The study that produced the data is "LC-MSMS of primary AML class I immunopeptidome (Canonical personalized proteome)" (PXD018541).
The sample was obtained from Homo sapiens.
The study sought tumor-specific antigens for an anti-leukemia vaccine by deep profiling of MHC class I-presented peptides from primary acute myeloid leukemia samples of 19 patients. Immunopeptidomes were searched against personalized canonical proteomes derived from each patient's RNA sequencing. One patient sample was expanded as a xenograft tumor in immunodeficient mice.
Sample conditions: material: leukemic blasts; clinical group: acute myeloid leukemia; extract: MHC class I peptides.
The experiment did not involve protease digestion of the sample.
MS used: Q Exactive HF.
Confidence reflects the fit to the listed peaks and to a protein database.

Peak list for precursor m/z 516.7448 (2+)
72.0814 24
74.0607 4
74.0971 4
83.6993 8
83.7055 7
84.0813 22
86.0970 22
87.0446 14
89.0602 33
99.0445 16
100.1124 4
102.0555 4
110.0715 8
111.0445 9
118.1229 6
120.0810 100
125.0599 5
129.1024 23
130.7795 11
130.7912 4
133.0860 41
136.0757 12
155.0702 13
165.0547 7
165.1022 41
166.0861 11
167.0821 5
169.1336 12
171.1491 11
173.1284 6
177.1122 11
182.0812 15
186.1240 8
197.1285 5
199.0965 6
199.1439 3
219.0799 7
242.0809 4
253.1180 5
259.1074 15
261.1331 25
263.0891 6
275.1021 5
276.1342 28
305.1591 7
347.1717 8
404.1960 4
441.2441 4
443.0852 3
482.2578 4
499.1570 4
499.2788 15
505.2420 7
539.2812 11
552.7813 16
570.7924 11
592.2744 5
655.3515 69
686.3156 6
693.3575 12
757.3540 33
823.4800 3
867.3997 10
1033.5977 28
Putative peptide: FQAM[Oxidation]GKTSF 99%
Molecular formula: C46H69N11O14S
Theoretical neutral mass: 1031.4746 Da
Bond coverage: 6 of 8
Taxon: Homo sapiens
Observed mass: 1031.475 Da
Order taken from the database: F1-Q2, K6-T7
Marked peaks:
mz,ion
120.0810,imm. F
757.3540,y7
276.1342,b2
84.0813,imm. K-NH3
259.1074,b2-NH3
693.3575,y7-CH4SO
166.0861,y1
539.2812,y5
867.3997,b8
347.1717,b3
686.3156,y6
253.1180,y2
74.0607,imm. T
404.1960,int. AM[Oxidation]GK
482.2578,y4